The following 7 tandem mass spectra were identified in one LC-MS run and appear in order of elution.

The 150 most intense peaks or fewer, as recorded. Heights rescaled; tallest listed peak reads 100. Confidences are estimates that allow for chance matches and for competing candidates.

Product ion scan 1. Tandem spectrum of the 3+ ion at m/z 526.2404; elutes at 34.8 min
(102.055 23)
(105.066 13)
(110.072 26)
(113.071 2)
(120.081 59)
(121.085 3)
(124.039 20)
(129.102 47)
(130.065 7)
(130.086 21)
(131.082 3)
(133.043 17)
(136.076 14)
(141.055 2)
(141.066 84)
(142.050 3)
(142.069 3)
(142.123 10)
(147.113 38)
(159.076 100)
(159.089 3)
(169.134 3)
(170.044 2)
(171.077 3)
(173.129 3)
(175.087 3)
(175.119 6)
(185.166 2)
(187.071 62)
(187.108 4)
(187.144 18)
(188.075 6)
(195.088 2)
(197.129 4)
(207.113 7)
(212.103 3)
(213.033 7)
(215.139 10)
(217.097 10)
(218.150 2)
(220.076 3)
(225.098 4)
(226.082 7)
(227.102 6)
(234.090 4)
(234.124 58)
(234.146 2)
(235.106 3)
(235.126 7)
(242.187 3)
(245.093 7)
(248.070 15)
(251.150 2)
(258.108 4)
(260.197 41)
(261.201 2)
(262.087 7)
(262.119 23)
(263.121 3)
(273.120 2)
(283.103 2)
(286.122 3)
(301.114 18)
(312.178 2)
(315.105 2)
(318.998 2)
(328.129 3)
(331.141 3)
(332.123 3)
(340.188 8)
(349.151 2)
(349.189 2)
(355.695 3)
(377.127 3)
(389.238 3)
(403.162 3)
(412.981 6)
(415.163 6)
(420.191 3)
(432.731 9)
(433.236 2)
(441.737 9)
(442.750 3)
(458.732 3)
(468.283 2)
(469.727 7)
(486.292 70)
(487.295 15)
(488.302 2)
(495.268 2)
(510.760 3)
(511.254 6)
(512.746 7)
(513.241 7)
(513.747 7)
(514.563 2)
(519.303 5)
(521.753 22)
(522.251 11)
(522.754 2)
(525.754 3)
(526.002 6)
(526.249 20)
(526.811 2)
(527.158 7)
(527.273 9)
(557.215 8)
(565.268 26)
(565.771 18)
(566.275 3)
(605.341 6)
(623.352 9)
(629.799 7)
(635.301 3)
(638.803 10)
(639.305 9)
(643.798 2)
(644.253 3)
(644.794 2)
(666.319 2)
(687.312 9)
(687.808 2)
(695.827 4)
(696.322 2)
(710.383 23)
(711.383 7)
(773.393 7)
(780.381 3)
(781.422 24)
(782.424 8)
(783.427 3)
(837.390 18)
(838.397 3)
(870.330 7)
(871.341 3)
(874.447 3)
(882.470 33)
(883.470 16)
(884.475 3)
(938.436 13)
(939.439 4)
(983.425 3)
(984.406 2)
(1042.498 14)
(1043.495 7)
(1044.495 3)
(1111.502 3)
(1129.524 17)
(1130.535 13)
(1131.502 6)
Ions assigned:
147.113,y1
260.197,y2
389.238,y3
486.292,y4
623.352,y5
312.178,y5^2
710.383,y6
355.695,y6^2
781.422,y7
882.470,y8
441.737,y8^2
1042.498,y9
521.753,y9^2
1129.524,y10
565.268,y10^2
638.803,y11^2
695.827,y12^2
187.071,b2
301.114,b3
129.102,y1-18
130.086,y1-17
242.187,y2-18
468.283,y4-18
605.341,y5-18
432.731,y8-18^2
512.746,y9-18^2
513.241,y9-17^2
629.799,y11-18^2
687.312,y12-17^2
283.103,b3-18
159.076,a2
273.120,a3
207.113,internal FS-28
217.097,internal FS-18
220.076,internal SC(cam)-28
225.098,internal SH
227.102,internal PE
234.090,internal C(cam)T-28
234.124,internal NF-28
235.106,internal FS
248.070,internal SC(cam)
262.087,internal C(cam)T
262.119,internal NF
331.141,internal NFS-18
340.188,internal PEL
349.151,internal NFS
102.055,Imm-E
110.072,Imm-H
120.081,Imm-F
133.043,Imm-C(cam)
121.085,Imm-F M+1
188.075,b2 M+1
235.126,internal NF-28 M+1
261.201,y2 M+1
263.121,internal NF M+1
433.236,y8-18^2 M+1
487.295,y4 M+1
488.302,y4 M+2
513.747,y9-17^2 M+1
522.251,y9^2 M+1
522.754,y9^2 M+2
565.771,y10^2 M+1
566.275,y10^2 M+2
639.305,y11^2 M+1
687.808,y12-17^2 M+1
696.322,y12^2 M+1
711.383,y6 M+1
782.424,y7 M+1
783.427,y7 M+2
883.470,y8 M+1
884.475,y8 M+2
1043.495,y9 M+1
1044.495,y9 M+2
1130.535,y10 M+1
First choice: GENFSC(cam)TASHPELK 0.99
Calculated mass: 1575.6988 Da | Error: +0.4 ppm | Order taken from the database: G1-E2

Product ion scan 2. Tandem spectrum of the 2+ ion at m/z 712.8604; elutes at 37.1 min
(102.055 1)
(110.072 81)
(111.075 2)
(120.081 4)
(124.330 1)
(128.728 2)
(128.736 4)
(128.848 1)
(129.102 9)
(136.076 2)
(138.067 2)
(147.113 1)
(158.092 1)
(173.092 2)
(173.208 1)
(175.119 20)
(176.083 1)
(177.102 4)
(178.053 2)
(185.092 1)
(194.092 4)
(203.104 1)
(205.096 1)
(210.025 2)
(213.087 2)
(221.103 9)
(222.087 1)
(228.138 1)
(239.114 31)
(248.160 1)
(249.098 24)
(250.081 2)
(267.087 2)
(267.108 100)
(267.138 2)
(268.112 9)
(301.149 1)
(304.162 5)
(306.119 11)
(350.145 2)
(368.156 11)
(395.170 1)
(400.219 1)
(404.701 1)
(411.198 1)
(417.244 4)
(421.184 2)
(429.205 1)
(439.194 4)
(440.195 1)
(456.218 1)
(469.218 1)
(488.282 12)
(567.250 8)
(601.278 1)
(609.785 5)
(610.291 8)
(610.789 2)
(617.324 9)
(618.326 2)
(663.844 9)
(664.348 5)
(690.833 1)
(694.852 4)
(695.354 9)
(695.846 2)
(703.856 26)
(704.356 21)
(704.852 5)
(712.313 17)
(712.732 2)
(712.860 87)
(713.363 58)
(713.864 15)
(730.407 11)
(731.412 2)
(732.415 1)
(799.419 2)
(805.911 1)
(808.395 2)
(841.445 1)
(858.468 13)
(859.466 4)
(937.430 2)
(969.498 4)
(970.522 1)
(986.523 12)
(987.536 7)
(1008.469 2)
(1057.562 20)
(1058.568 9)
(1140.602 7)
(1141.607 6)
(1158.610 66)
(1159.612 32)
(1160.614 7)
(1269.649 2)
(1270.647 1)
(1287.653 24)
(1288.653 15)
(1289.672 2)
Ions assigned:
175.119,y1
304.162,y2
417.244,y3
488.282,y4
617.324,y5
730.407,y6
858.468,y7
986.523,y8
1057.562,y9
1158.610,y10
1287.653,y11
267.108,b2
368.156,b3
439.194,b4
567.250,b5
808.395,b7
404.701,b7^2
937.430,b8
469.218,b8^2
1008.469,b9
158.092,y1-17
400.219,y3-17
841.445,y7-17
969.498,y8-17
1140.602,y10-18
1269.649,y11-18
249.098,b2-18
350.145,b3-18
421.184,b4-18
239.114,a2
411.198,a4
703.856,parent-18^2
712.860,parent^2
173.092,internal TA
301.149,internal TAQ
429.205,internal TAQQ
102.055,Imm-E
110.072,Imm-H
111.075,Imm-H M+1
268.112,b2 M+1
440.195,b4 M+1
618.326,y5 M+1
704.356,parent-18^2 M+1
704.852,parent-18^2 M+2
713.363,parent^2 M+1
713.864,parent^2 M+2
731.412,y6 M+1
732.415,y6 M+2
859.466,y7 M+1
1058.568,y9 M+1
1141.607,y10-18 M+1
1159.612,y10 M+1
1160.614,y10 M+2
1270.647,y11-18 M+1
1288.653,y11 M+1
First choice: HETAQQLEALER 0.99
Calculated mass: 1423.7056 Da | Error: +0.5 ppm | Order taken from the database: none

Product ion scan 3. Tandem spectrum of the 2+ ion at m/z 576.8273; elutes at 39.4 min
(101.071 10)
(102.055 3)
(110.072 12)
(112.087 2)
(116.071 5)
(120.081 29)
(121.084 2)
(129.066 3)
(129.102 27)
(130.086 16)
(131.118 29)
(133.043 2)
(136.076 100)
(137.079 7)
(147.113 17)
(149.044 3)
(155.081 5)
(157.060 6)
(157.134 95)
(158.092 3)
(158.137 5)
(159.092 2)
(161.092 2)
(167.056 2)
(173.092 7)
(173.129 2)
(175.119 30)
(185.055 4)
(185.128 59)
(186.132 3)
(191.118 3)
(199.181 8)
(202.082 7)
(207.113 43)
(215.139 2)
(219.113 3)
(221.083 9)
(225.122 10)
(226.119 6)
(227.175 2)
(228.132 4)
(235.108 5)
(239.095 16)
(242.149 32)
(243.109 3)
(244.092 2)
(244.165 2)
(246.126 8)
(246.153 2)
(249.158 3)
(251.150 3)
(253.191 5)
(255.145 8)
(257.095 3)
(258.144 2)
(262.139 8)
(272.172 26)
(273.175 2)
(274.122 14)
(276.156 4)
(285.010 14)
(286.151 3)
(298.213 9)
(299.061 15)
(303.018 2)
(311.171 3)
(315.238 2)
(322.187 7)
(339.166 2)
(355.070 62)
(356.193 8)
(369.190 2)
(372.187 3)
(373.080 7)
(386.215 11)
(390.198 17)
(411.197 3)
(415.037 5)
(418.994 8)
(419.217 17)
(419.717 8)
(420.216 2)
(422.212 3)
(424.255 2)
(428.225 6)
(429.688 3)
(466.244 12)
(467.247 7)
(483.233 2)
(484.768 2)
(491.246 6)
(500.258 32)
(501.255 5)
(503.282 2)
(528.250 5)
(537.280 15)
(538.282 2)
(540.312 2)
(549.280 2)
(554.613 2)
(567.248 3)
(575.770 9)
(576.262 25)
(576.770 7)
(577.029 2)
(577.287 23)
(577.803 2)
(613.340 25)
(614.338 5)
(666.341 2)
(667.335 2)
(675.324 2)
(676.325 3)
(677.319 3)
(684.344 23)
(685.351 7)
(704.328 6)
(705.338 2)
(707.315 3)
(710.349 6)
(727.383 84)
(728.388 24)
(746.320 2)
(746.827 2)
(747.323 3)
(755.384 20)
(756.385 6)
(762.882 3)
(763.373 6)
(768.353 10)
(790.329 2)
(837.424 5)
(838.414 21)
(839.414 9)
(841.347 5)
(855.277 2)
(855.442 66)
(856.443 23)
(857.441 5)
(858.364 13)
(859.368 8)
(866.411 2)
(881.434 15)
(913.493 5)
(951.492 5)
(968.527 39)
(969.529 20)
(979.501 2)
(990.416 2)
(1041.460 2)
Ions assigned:
175.119,y1
272.172,y2
386.215,y3
500.258,y4
613.340,y5
727.383,y6
855.442,y7
428.225,y7^2
968.527,y8
484.768,y8^2
185.128,b2
298.213,b3
540.312,b5
158.092,y1-17
255.145,y2-17
369.190,y3-17
483.233,y4-17
838.414,y7-17
951.492,y8-17
157.134,a2
356.193,internal IQN
101.071,Imm-Q
112.087,Imm-R-17
158.137,a2 M+1
186.132,b2 M+1
273.175,y2 M+1
728.388,y6 M+1
839.414,y7-17 M+1
856.443,y7 M+1
857.441,y7 M+2
969.529,y8 M+1
First choice: AIIQNLNNPR 0.99
Calculated mass: 1151.6411 Da | Error: -0.9 ppm | Order taken from the database: A1-I2
Likely interfering peptide: SNEQRQDIAFAYQR, charge 3, m/z 575.95; its peaks: b2 202.082, y3 466.244, y4 537.280, y5 684.344, y6 755.384, b7 858.364

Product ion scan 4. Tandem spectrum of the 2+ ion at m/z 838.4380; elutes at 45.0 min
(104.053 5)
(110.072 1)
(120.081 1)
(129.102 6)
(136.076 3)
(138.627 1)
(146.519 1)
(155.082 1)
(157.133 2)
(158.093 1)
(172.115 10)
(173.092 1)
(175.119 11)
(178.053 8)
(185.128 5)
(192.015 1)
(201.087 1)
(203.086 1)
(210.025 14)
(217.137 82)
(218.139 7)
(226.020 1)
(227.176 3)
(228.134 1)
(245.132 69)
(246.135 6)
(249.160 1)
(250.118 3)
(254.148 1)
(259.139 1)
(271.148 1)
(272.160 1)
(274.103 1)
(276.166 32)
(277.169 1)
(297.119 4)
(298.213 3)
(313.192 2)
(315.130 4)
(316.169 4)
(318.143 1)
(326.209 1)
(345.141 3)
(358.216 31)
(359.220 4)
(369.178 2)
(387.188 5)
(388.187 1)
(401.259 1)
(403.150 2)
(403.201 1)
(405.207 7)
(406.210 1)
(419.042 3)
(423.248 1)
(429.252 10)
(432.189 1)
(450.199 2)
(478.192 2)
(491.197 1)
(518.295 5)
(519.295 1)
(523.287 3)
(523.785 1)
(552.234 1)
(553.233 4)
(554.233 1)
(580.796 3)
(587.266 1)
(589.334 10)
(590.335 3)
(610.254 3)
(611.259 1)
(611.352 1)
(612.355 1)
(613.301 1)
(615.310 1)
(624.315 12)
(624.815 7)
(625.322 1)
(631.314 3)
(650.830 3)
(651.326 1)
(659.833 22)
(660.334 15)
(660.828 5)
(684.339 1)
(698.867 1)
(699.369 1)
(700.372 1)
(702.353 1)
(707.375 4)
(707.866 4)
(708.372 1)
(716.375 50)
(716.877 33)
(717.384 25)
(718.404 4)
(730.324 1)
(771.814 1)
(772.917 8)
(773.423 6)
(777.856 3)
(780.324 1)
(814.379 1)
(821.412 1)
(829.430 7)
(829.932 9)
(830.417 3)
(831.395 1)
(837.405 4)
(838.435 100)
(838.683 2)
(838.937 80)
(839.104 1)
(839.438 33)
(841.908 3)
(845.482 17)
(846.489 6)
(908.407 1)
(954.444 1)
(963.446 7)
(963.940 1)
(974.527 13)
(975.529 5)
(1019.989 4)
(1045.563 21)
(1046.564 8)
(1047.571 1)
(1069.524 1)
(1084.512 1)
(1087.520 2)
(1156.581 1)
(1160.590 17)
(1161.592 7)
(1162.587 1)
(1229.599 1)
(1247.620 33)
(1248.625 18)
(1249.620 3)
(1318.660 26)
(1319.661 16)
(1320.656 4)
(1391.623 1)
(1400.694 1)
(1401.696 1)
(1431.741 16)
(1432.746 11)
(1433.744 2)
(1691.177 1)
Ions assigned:
175.119,y1
276.166,y2
405.207,y3
518.295,y4
589.334,y5
845.482,y7
423.248,y7^2
974.527,y8
1045.563,y9
523.287,y9^2
1160.590,y10
580.796,y10^2
1247.620,y11
624.315,y11^2
1318.660,y12
659.833,y12^2
1431.741,y13
716.375,y13^2
772.917,y14^2
245.132,b2
358.216,b3
429.252,b4
631.314,b6
702.353,b7
831.395,b8
158.093,y1-17
259.139,y2-17
615.310,y11-18^2
650.830,y12-18^2
707.375,y13-18^2
707.866,y13-17^2
613.301,b6-18
684.339,b7-18
1069.524,b10-18
217.137,a2
401.259,a4
829.430,parent-18^2
829.932,parent-17^2
838.435,parent^2
157.133,internal LA-28
173.092,internal AE-28
185.128,internal LA
201.087,internal AE
227.176,internal IL
254.148,internal LAS-18
272.160,internal LAS
274.103,internal ASD
298.213,internal ILA
345.141,internal ASDA
387.188,internal LASD
104.053,Imm-M
218.139,a2 M+1
246.135,b2 M+1
277.169,y2 M+1
359.220,b3 M+1
406.210,y3 M+1
519.295,y4 M+1
523.785,y9^2 M+1
590.335,y5 M+1
624.815,y11^2 M+1
625.322,y11^2 M+2
651.326,y12-18^2 M+1
660.334,y12^2 M+1
708.372,y13-17^2 M+1
716.877,y13^2 M+1
717.384,y13^2 M+2
773.423,y14^2 M+1
838.937,parent^2 M+1
839.438,parent^2 M+2
846.489,y7 M+1
975.529,y8 M+1
1046.564,y9 M+1
1047.571,y9 M+2
1161.592,y10 M+1
1162.587,y10 M+2
1248.625,y11 M+1
1249.620,y11 M+2
1319.661,y12 M+1
1320.656,y12 M+2
1432.746,y13 M+1
1433.744,y13 M+2
First choice: MILASDAEKQALETR 0.99
Calculated mass: 1674.8611 Da | Error: +0.2 ppm | Order taken from the database: K9-Q10

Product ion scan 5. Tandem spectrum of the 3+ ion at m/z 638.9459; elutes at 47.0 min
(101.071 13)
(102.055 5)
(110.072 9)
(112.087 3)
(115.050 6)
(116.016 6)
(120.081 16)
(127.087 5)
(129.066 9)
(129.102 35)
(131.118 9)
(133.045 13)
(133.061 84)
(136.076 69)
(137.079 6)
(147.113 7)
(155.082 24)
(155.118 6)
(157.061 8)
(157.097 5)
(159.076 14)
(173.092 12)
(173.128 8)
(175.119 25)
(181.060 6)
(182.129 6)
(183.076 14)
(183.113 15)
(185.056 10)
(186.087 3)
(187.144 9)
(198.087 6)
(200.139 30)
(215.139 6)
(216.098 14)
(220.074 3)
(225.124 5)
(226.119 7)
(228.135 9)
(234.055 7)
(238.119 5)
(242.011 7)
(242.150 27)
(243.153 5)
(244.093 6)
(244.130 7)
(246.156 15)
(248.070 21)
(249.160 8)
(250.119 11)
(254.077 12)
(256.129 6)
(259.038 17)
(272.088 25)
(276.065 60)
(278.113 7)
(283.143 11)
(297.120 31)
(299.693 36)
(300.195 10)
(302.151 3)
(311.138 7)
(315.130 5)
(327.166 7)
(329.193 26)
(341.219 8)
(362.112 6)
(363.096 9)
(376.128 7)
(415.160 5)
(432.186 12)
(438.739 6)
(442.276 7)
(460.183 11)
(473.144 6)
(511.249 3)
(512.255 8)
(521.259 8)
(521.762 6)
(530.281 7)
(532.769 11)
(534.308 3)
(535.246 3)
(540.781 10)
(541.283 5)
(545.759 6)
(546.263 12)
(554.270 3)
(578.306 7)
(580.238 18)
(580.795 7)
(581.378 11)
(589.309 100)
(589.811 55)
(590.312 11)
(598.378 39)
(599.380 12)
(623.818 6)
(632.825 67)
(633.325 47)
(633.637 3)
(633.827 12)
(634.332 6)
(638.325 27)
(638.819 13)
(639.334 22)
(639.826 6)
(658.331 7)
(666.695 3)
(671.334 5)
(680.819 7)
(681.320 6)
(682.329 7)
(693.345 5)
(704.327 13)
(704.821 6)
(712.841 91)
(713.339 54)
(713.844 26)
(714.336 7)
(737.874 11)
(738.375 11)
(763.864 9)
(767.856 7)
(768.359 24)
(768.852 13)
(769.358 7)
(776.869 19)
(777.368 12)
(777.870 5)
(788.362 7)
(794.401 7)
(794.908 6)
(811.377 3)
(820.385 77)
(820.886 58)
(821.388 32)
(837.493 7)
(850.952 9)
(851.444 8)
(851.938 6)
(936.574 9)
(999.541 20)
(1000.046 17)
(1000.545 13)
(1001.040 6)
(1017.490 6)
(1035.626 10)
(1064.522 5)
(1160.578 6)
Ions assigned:
175.119,y1
329.193,y3
598.378,y5
299.693,y5^2
438.739,y7^2
540.781,y9^2
589.309,y10^2
632.825,y11^2
712.841,y12^2
776.869,y13^2
820.385,y14^2
276.065,b2
363.096,b3
1160.578,y10-17
580.795,y10-17^2
623.818,y11-18^2
704.327,y12-17^2
768.359,y13-17^2
811.377,y14-18^2
473.144,b4-18
248.070,a2
127.087,internal PG-28
155.082,internal PG
198.087,internal SQ-18
216.098,internal SQ
283.143,internal FY-28
302.151,internal PGF
311.138,internal FY
376.128,internal C(cam)SQ
580.238,internal PGFYD
101.071,Imm-Q
112.087,Imm-R-17
120.081,Imm-F
133.045,Imm-C(cam)
136.076,Imm-Y
137.079,Imm-Y M+1
300.195,y5^2 M+1
541.283,y9^2 M+1
589.811,y10^2 M+1
590.312,y10^2 M+2
599.380,y5 M+1
633.325,y11^2 M+1
633.827,y11^2 M+2
634.332,y11^2 M+3
713.339,y12^2 M+1
713.844,y12^2 M+2
777.368,y13^2 M+1
777.870,y13^2 M+2
820.886,y14^2 M+1
821.388,y14^2 M+2
First choice: DC(cam)SQC(cam)SPGFYDLRPGR 0.99
Calculated mass: 1913.8149 Da | Error: +0.5 ppm | Order taken from the database: D1-C2, G8-F9, Y10-D11, L12-R13, P14-G15
Likely interfering peptide: LQVVQQPLPVR, charge 2, m/z 638.89; its peaks: b2 242.150, b3 341.219, y5 581.378, y7 837.493, y9 1035.626

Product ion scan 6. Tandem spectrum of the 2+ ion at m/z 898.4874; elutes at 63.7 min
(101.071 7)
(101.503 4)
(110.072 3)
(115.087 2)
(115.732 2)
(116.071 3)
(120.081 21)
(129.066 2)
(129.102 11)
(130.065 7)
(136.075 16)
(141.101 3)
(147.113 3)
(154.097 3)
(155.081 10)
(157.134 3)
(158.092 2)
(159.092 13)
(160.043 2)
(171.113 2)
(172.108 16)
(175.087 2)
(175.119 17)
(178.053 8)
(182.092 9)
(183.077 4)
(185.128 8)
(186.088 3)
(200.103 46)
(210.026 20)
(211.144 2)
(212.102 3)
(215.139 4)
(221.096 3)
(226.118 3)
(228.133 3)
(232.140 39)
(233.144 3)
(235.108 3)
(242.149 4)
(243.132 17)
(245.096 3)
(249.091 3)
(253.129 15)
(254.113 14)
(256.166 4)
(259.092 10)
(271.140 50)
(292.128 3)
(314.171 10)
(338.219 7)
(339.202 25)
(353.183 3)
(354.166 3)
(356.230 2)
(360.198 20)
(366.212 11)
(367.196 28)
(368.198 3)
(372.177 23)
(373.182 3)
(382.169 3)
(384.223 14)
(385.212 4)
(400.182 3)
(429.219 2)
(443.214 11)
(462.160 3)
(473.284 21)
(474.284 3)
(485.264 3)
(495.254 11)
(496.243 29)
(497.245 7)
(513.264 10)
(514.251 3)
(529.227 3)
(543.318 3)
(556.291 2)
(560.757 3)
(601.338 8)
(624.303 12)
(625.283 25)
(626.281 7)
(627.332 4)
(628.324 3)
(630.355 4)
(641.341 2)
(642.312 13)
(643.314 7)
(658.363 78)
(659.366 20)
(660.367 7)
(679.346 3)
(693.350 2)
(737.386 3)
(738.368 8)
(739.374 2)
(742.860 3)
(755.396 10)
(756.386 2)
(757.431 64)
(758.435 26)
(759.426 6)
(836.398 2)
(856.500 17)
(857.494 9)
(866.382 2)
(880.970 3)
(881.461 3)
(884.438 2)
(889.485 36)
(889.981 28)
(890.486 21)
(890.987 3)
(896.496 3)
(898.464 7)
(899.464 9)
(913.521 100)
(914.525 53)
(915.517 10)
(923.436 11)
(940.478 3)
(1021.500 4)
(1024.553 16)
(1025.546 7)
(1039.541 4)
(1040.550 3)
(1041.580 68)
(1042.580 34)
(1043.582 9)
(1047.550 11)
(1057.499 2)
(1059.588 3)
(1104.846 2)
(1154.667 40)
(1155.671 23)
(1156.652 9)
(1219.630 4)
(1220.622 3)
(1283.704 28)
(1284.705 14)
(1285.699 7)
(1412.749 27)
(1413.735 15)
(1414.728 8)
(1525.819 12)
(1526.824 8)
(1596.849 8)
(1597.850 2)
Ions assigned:
175.119,y1
232.140,y2
360.198,y3
473.284,y4
601.338,y5
658.363,y6
757.431,y7
856.500,y8
913.521,y9
1041.580,y10
1154.667,y11
1283.704,y12
1412.749,y13
1525.819,y14
200.103,b2
271.140,b3
384.223,b4
513.264,b5
642.312,b6
755.396,b7
940.478,b9
1039.541,b10
158.092,y1-17
641.341,y6-17
896.496,y9-17
1024.553,y10-17
182.092,b2-18
183.077,b2-17
253.129,b3-18
254.113,b3-17
366.212,b4-18
367.196,b4-17
495.254,b5-18
496.243,b5-17
624.303,b6-18
625.283,b6-17
737.386,b7-18
738.368,b7-17
101.071,a1
172.108,a2
356.230,a4
889.485,parent-18^2
157.134,internal AL-28
185.128,internal AL
186.088,internal QG
215.139,internal LE-28
242.149,internal LQ
243.132,internal LE
256.166,internal AAL
259.092,internal EE
314.171,internal ALE
354.166,internal LEE-18
372.177,internal LEE
443.214,internal ALEE
233.144,y2 M+1
368.198,b4-17 M+1
373.182,internal LEE M+1
474.284,y4 M+1
497.245,b5-17 M+1
626.281,b6-17 M+1
643.314,b6 M+1
659.366,y6 M+1
660.367,y6 M+2
739.374,b7-17 M+1
758.435,y7 M+1
889.981,parent-18^2 M+1
890.486,parent-18^2 M+2
890.987,parent-18^2 M+3
914.525,y9 M+1
1040.550,b10 M+1
1042.580,y10 M+1
1043.582,y10 M+2
1155.671,y11 M+1
1284.705,y12 M+1
1285.699,y12 M+2
1526.824,y14 M+1
First choice: QAALEELQGVVGQLQGR 0.99
Calculated mass: 1794.9588 Da | Error: +0.8 ppm | Order taken from the database: Q1-A2

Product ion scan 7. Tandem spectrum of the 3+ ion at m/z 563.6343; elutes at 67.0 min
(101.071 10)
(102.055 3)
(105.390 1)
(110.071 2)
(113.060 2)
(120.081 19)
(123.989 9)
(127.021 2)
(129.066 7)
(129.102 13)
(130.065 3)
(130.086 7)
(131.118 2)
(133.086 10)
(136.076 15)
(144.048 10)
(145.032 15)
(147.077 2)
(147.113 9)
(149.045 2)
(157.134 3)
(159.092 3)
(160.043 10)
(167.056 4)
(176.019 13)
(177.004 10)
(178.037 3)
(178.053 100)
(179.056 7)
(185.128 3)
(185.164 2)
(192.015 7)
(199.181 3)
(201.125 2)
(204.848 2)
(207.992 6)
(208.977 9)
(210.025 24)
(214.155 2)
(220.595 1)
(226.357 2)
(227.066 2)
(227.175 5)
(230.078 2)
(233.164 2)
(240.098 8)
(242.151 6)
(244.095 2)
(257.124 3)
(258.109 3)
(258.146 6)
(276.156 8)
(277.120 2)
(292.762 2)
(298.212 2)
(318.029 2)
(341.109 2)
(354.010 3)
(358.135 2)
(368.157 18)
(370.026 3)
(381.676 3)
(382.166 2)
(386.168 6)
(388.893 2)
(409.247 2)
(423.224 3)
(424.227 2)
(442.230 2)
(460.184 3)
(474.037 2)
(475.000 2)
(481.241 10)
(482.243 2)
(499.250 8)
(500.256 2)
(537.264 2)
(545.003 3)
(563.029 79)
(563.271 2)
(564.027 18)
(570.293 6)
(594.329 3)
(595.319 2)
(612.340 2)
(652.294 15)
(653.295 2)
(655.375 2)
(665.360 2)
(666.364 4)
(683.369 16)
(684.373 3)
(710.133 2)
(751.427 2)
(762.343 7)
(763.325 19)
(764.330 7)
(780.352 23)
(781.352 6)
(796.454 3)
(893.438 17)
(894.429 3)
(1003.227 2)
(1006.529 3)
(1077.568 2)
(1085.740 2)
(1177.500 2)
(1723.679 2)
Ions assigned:
147.113,y1
276.156,y2
423.224,y3
537.264,y4
652.294,y5
780.352,y6
893.438,y7
1006.529,y8
1077.568,y9
258.109,b2
386.168,b3
499.250,b4
612.340,b5
683.369,b6
796.454,b7
129.102,y1-18
130.086,y1-17
258.146,y2-18
762.343,y6-18
763.325,y6-17
381.676,y6-18^2
382.166,y6-17^2
240.098,b2-18
368.157,b3-18
481.241,b4-18
594.329,b5-18
595.319,b5-17
665.360,b6-18
102.055,a1
655.375,a6
298.212,internal ILA
358.135,internal QDN
101.071,Imm-Q
120.081,Imm-F
482.243,b4-18 M+1
500.256,b4 M+1
653.295,y5 M+1
684.373,b6 M+1
764.330,y6-17 M+1
781.352,y6 M+1
First choice: EQQILALLQDNFEK 0.99
Calculated mass: 1687.8781 Da | Error: +1.8 ppm | Order taken from the database: E1-Q2

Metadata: Sample organism: Felis catus. AA amyloid fibrils were extracted post-mortem from the kidney of a domestic short hair cat that died of renal failure in a shelter with high AA amyloidosis prevalence. The fibril extract was analysed by cryo-EM for structure and by LC-MS/MS to identify the fibril protein (serum amyloid A). There is a single proteomics run and no comparison groups. The sample: strain: domestic short hair; material: kidney; health: AA amyloidosis with renal failure; setting: animal shelter. Digestion was done with trypsin. Spectra were acquired by HCD fragmentation; the instrument was Q Exactive.